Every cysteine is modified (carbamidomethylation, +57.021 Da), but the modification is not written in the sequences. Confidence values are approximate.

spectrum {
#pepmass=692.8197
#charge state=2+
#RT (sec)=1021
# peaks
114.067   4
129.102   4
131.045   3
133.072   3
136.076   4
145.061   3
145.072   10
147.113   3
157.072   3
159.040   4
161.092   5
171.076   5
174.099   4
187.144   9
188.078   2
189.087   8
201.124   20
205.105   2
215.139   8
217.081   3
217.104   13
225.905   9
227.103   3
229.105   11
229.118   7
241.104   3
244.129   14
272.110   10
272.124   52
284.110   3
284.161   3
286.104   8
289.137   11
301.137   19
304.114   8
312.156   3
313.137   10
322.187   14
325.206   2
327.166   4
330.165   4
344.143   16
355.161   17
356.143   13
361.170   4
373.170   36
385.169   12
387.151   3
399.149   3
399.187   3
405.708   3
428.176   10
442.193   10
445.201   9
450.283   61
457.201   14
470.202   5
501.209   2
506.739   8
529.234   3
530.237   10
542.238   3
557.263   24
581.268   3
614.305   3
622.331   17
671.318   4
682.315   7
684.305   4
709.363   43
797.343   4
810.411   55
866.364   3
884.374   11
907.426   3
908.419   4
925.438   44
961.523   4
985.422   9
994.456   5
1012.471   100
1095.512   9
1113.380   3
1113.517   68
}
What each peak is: 129.102 y1-H2O, 131.045 a1, 145.061 internal-SG, 147.113 y1, 159.040 b1, 161.092 internal-TS-CO, 171.076 internal-TS-H2O, 187.144 internal-IT-CO, 189.087 internal-TS, 215.139 internal-IT, 217.081 internal-DT, 244.129 a2, 272.124 b2, 286.104 internal-TSD-H2O, 304.114 internal-TSD, 355.161 b3-H2O, 373.170 b3, 405.708 y7++, 442.193 b4-H2O, 450.283 y3, 506.739 y9++, 557.263 y10++, 622.331 y5, 684.305 precursor-NH3++, 709.363 y6, 810.411 y7, 907.426 y8-H2O, 908.419 y8-NH3, 925.438 y8, 994.456 y9-H2O, 1012.471 y9, 1095.512 y10-H2O, 1113.517 y10
Proposed peptides: {"(carb)-DITSDTSGDFRK": 0.80, "other": 0.20}

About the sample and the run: Sample: Mus musculus. Proteins were subjected to digestion with trypsin. Fragmented using HCD.